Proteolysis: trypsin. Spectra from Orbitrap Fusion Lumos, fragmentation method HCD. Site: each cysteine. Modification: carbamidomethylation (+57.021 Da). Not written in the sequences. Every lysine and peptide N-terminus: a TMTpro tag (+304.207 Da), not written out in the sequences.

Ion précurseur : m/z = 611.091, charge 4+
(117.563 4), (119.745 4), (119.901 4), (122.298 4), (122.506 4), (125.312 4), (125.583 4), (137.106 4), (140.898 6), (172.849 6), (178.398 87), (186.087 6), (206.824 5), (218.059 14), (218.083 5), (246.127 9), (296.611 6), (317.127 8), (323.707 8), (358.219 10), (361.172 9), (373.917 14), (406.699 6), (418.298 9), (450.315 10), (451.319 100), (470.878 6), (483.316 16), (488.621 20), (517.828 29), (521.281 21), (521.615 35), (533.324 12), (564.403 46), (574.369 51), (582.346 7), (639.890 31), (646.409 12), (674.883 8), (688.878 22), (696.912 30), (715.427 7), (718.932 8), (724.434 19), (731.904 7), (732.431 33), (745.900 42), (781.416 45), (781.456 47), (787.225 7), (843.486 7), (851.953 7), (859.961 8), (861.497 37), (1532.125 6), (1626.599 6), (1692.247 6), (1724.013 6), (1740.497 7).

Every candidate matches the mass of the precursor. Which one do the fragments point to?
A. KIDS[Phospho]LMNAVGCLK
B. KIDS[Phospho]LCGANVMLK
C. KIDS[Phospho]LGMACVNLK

A (KIDS[Phospho]LMNAVGCLK).

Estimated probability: 0.99
Fragment matches:
451.319,y1
574.369,b5-H3PO4++
781.456,y4
564.403,y2
781.416,b8++
745.900,b7++
732.431,b8-H3PO4++
639.890,b6-H3PO4++
696.912,b7-H3PO4++
517.828,b4-H3PO4++
688.878,b6++
724.434,y3
483.316,b3++
218.059,internal GC
317.127,internal MNA
186.087,internal NA